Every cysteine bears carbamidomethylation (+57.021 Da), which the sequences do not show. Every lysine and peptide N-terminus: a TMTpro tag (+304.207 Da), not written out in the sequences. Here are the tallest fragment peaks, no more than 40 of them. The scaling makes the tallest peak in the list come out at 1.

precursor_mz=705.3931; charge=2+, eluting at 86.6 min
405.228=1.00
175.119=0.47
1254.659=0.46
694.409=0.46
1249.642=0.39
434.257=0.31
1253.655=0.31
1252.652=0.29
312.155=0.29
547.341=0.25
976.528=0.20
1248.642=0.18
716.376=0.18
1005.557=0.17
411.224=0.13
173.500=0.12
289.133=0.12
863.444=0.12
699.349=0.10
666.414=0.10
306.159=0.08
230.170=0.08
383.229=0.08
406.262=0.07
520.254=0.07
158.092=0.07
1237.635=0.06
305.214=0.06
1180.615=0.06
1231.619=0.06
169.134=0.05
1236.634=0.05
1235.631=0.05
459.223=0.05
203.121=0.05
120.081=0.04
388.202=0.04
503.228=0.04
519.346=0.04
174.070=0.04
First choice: ELFPVDVMR
Confidence: very strong, 99%
Next best: none in contention
PTMs: only the fixed ones; Monoisotopic mass: 1408.7709 Da; Error: +0.5 ppm; Intensity explained: 66%; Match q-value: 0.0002; Stretches of unproven order: P4-V5
Ion assignments:
405.228  y3
175.119  y1
694.409  b3
434.257  b1
312.155  int(PVD)
547.341  b2
976.528  y8
716.376  y6
1005.557  b6
411.224  int(PVDV)
289.133  y2-NH3
863.444  y7
699.349  y6-NH3
666.414  a3
306.159  y2
406.262  a1
520.254  y4
158.092  y1-NH3
305.214  intact tag
459.223  int(FPVD)
120.081  Imm-F
388.202  y3-NH3
503.228  y4-NH3
519.346  a2

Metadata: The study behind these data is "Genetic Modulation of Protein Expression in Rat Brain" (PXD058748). The sample derives from Rattus norvegicus. Recorded for this sample: material: whole brain. Proteolysis was carried out with trypsin. Fragmentation was carried out by HCD, with Orbitrap Fusion as the instrument.